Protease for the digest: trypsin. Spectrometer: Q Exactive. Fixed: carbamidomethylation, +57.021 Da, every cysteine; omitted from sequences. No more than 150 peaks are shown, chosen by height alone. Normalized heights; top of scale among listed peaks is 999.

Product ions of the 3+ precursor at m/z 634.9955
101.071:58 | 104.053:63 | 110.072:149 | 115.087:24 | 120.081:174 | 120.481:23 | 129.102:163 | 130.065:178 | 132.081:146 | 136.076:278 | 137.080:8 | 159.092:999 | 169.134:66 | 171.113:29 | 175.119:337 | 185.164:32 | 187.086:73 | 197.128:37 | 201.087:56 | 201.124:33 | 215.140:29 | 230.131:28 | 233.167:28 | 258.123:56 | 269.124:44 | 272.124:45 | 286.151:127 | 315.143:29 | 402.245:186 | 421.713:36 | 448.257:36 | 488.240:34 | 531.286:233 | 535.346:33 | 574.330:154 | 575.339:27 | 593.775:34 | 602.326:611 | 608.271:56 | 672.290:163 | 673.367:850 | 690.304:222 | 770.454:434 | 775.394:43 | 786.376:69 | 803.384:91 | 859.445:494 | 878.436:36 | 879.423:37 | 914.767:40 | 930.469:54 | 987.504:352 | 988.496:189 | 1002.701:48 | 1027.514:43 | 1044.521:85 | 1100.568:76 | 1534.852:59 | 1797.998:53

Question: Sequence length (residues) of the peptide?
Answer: Residues: 18.

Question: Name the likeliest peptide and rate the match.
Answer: SDKGSNTLLGAWAAEVQR
Estimated confidence: 99%
Alternatives: n/a

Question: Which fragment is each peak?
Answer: 175.119 [y1], 402.245 [y3], 531.286 [y4], 602.326 [y5], 673.367 [y6], 859.445 [y7], 930.469 [y8], 987.504 [y9], 1100.568 [y10], 690.304 [b7], 803.384 [b8], 1044.521 [b11], 286.151 [y2-NH3], 421.713 [y7-NH3 2+], 672.290 [b7-H2O], 786.376 [b8-NH3], 1027.514 [b11-NH3], 775.394 [a8], 171.113 [LG internal], 197.128 [TL-H2O internal], 201.087 [AE internal], 215.140 [TL internal], 258.123 [AW internal], 272.124 [AAE internal], 315.143 [GAW internal], 101.071 [Imm-Q], 159.092 [Imm-W]